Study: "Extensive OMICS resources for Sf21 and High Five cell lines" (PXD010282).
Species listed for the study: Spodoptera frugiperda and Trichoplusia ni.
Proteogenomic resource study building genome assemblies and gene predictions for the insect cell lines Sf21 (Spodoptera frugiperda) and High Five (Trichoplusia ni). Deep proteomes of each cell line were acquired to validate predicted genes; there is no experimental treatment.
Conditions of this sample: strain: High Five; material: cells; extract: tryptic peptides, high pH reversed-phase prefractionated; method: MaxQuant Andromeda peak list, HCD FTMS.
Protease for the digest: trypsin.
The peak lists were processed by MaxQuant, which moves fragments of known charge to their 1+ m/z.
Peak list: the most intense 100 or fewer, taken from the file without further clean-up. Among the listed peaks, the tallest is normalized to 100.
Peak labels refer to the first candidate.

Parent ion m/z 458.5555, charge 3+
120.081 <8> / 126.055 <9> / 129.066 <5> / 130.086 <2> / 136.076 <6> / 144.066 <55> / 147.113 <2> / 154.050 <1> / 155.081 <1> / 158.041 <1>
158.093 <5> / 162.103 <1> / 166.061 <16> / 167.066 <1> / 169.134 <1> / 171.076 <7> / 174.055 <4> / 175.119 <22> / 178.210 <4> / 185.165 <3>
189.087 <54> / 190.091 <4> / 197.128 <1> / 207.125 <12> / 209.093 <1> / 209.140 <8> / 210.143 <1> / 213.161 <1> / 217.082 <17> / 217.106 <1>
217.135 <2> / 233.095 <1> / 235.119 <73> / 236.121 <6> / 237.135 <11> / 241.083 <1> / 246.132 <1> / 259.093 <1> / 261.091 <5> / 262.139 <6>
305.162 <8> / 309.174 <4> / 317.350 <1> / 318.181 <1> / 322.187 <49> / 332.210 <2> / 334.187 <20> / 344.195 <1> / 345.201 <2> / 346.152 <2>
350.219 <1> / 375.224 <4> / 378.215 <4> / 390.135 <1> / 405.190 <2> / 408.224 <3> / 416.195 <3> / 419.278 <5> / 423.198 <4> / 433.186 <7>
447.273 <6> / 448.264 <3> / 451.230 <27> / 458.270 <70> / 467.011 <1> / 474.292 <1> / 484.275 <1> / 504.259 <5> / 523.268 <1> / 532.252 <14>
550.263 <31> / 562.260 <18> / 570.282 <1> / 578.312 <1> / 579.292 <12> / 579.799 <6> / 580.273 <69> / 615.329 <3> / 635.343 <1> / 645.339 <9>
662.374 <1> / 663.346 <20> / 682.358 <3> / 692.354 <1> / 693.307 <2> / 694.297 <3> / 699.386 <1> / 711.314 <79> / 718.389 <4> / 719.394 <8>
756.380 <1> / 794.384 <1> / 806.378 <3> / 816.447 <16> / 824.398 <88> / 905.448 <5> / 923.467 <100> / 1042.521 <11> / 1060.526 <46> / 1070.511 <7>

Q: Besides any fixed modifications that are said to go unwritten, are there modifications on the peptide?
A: None to report.

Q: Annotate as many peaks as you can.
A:
ion	m/z
y1 +R	175.119
y2 +F	322.187
y3 +E	451.230
y4 +E	580.273
y5 +M	711.314
y6 +I	824.398
y7 +V	923.467
y8 +H	1060.526
y9++ +P	579.292
b2 +DT	217.082
b5 +PHV	550.263
b6 +I	663.346
b7 +M	794.384
y1-NH3	158.093
y2-NH3	305.162
y4-H2O	562.260
y5-H2O	693.307
y7-H2O	905.448
y8-H2O	1042.521
b4-H2O	433.186
b5-H2O	532.252
b6-H2O	645.339
a2	189.087
int(VI-CO)	185.165
int(PH-CO)	207.125
int(HV-CO)	209.140
int(VI)	213.161
int(ME-CO)	233.095
int(PH)	235.119
int(HV)	237.135
int(EE-H2O)	241.083
int(EE)	259.093
int(ME)	261.091
int(PHV)	334.187
int(HVI)	350.219
int(MEE)	390.135
int(PHVI)	447.273
int(PHVIM)	578.312
F immonium	120.081
a2 M+1	190.091
int(HV-CO) M+1	210.143
int(PH) M+1	236.121
y9++ M+1	579.799

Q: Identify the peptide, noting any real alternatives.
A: {"DTPHVIMEEFR": 0.99}

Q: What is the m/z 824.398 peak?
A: The identity of the m/z 824.398 peak is y6: the last 6 residues (IMEEFR), charge 1+.